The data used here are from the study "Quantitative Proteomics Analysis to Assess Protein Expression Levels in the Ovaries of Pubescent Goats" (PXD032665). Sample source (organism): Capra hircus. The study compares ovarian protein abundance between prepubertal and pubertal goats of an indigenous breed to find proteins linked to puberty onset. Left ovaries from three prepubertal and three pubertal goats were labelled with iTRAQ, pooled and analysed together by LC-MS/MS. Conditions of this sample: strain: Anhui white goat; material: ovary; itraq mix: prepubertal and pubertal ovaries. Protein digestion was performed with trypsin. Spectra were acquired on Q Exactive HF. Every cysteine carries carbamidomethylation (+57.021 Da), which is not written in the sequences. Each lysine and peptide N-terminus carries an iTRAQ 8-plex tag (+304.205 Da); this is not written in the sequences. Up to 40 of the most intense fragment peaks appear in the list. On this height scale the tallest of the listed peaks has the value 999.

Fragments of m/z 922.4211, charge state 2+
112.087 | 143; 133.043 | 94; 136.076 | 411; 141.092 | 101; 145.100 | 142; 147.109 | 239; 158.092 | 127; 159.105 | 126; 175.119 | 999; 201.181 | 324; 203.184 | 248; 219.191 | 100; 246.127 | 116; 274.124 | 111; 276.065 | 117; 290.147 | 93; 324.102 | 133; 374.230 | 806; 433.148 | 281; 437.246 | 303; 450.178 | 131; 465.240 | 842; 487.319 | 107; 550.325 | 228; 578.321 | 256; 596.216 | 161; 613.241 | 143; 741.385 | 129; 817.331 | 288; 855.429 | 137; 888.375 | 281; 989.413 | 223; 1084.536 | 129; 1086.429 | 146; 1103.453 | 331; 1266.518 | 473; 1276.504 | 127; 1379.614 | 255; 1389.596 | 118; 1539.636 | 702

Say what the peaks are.
y1 +R (175.119) | y2 +D (290.147) | y3 +C (450.178) | y4 +Y (613.241) | y6 +GF (817.331) | y7 +A (888.375) | y8 +T (989.413) | y9 +N (1103.453) | y10 +Y (1266.518) | y11 +I (1379.614) | b1 +C (465.240) | b2 +I (578.321) | b3 +Y (741.385) | b4 +N (855.429) | b7 +TAG (1084.536) | y1-NH3 (158.092) | y3-NH3 (433.148) | y4-NH3 (596.216) | y9-NH3 (1086.429) | a1 (437.246) | a2 (550.325) | int CD (276.065) | int YC (324.102) | immonium R-NH3 (112.087) | immonium C(cam) (133.043) | immonium Y (136.076)

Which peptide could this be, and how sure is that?
CIYNTAGFYCDR - 99%

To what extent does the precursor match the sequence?
The calculated m/z is 922.4241, so the error is -3.2 ppm.

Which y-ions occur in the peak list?
y1, y2, y3, y4, y6, y7, y8, y9, y10 and y11.